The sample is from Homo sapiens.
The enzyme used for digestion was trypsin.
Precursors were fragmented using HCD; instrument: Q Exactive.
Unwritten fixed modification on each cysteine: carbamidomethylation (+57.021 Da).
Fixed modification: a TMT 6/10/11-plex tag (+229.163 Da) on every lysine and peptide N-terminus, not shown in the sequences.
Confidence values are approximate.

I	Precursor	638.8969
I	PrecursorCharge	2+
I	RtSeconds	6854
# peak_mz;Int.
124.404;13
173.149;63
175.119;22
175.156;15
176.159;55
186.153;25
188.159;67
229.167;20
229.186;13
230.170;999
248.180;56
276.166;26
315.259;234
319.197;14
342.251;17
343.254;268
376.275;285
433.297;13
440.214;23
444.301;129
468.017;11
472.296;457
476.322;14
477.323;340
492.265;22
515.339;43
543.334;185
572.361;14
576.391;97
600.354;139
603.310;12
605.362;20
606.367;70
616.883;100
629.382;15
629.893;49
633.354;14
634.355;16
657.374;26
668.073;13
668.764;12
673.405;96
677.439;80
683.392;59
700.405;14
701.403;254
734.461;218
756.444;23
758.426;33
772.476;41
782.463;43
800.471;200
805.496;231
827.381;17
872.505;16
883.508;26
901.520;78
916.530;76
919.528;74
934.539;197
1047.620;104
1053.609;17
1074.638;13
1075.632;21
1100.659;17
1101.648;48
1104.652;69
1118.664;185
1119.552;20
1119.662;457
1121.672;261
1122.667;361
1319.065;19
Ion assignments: 376.275 is y1 +K; 477.323 is y2 +T; 576.391 is y3 +V; 677.439 is y4 +T; 734.461 is y5 +G; 805.496 is y6 +A; 934.539 is y7 +E; 343.254 is b1 +L; 472.296 is b2 +E; 543.334 is b3 +A; 600.354 is b4 +G; 701.403 is b5 +T; 800.471 is b6 +V; 901.520 is b7 +T; 916.530 is y7-H2O; 683.392 is b5-H2O; 782.463 is b6-H2O; 883.508 is b7-H2O; 315.259 is a1; 444.301 is a2; 515.339 is a3; 572.361 is a4; 673.405 is a5; 772.476 is a6; 629.893 is parent-H2O²⁺; 230.170 is whole tag
Match: LEAGTVTK
Certainty: very high, 99%
Alternatives: -
Modified residues: only the fixed ones; Calculated monoisotopic mass: 1275.7804 Da; Mass error: -0.9 ppm; Backbone bonds with an ion: 7 of 7; Organism: Homo sapiens; Precursor neutral mass: 1275.779 Da